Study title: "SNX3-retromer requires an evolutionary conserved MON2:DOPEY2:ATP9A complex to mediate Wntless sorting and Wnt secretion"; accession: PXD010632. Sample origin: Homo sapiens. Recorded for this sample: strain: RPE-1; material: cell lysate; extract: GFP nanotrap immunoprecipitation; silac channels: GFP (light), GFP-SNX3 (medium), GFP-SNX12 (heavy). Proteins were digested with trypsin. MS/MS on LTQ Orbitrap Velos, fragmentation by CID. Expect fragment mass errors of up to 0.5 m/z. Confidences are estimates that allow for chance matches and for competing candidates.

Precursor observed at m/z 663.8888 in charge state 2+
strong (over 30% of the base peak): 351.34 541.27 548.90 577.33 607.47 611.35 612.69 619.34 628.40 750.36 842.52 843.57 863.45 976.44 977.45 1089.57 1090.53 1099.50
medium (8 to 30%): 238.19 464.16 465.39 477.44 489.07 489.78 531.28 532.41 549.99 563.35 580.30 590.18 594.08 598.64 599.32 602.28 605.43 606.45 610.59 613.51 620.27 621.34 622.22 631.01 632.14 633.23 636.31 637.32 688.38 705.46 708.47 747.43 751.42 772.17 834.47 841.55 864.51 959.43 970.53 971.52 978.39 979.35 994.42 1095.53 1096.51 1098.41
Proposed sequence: LNEQHQLILSK[Label:2H(4)] - 99%
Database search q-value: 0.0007
Protein: Stromal membrane-associated protein 1 (SMAP1, Q8IYB5)
Protein positions: 13-23
Species: Homo sapiens
Neutral mass: 1325.763 Da
Residues whose order the peaks leave open: S10-K11
Fragment assignments: 238.19 is y2, 351.34 is y3, 577.33 is y5, 607.47 is y10 2+, 705.46 is y6, 750.36 is b6, 751.42 is b6 iso1, 842.52 is y7, 863.45 is b7, 864.51 is b7 iso1, 959.43 is b8-NH3, 970.53 is y8, 971.52 is y8 iso1, 976.44 is b8, 977.45 is b8 iso1, 1089.57 is b9, 1090.53 is b9 iso1, 1099.50 is y9